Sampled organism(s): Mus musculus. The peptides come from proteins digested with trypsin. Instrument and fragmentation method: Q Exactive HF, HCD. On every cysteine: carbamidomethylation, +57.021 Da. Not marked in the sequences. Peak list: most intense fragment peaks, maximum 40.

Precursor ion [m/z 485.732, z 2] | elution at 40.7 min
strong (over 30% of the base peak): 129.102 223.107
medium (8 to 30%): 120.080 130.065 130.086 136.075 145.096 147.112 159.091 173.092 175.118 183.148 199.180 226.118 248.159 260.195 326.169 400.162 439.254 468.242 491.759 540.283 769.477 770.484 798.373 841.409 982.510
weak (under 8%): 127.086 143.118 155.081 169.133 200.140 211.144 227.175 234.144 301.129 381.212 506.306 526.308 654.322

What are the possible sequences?
ATGSWSFSK
Confidence in the match: 0.99
Also possible: none close

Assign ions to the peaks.
120.080 (Imm-F), 129.102 (y(1)-H2O+), 130.086 (y(1)-NH3+), 145.096 (a(2)+), 147.112 (y(1)+), 155.081 (b(2)-H2O+), 159.091 (Imm-W), 173.092 (b(2)+), 234.144 (y(2)+), 381.212 (y(3)+), 468.242 (y(4)+), 654.322 (y(5)+), 798.373 (y(7)+)

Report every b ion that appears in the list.
b2.